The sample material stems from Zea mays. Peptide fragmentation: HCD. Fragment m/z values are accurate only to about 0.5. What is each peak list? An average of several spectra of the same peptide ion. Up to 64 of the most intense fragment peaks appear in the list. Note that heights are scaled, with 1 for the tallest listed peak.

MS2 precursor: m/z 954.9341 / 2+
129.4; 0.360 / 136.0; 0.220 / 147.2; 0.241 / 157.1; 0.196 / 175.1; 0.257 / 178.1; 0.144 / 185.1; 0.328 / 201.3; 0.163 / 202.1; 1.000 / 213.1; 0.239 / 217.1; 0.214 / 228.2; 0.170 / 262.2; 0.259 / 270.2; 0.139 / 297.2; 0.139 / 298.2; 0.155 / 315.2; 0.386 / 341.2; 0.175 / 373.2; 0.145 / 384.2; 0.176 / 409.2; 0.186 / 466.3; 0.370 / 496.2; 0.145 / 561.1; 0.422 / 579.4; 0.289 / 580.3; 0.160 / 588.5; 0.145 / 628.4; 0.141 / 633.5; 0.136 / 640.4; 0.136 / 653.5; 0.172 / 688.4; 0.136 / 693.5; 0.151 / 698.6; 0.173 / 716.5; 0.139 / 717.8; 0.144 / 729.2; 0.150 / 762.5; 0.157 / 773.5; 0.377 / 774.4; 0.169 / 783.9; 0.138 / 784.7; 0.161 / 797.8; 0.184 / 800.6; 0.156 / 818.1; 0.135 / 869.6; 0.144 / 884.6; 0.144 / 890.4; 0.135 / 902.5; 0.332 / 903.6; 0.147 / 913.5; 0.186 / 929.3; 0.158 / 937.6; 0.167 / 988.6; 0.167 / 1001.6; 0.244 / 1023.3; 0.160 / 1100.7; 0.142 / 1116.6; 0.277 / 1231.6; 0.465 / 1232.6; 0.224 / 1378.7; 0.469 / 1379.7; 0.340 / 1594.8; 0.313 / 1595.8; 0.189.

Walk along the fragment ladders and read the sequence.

Precursor m/z 954.9341 at 2+ works out to 1907.854 Da neutral mass.

Start at 19.018 (water plus a proton) and follow the y series from the C-terminus:
y1 147.2: +128.2 = K/Q
y2 262.2: +115.0 = D
y3 409.2: +147.0 = F
y4 466.3: +57.1 = G
y5 579.4: +113.1 = L/I
y6 716.5: +137.1 = H
y7 773.5: +57.0 = G
y8 902.5: +129.0 = E
y9 1001.6: +99.1 = V
y10 1116.6: +115.0 = D
y11 1231.6: +115.0 = D
y12 1378.7: +147.1 = F
y14 1594.8: +216.1 = a gap, perhaps C + L/I, or D + T, or E + S
From the final y ion to the full peptide (MH+): 314.1 = a gap, perhaps K/Q + W

b-ion series, N-terminus onward, starting at 1.007 (a proton):
b2 202.1: +201.1 = a gap, perhaps N + S
b3 315.2: +113.1 = L/I

What the steps support is <201.1>L<216.1>FDDVEGHLGFD(K/Q); they leave the rest open. Each L may be isoleucine.

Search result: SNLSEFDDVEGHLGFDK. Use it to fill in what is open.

SN weighs 201.075, for the gap of 201.1.
SE weighs 216.075, for the gap of 216.1.
The peptide's calculated mass is 1907.854 Da.

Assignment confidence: 99%
Assignments:
y1: 147.2
b2-NH3: 185.1
b2: 202.1
y2: 262.2
b3-H2O: 297.2
b3-NH3: 298.2
b3: 315.2
b4-H2O: 384.2
y3: 409.2
y4: 466.3
y5: 579.4
y6: 716.5
y7: 773.5
y7 iso1: 774.4
b8-H2O: 890.4
y8: 902.5
y8 iso1: 903.6
y9: 1001.6
y10: 1116.6
y11: 1231.6
y11 iso1: 1232.6
y12: 1378.7
y12 iso1: 1379.7
y14: 1594.8
y14 iso1: 1595.8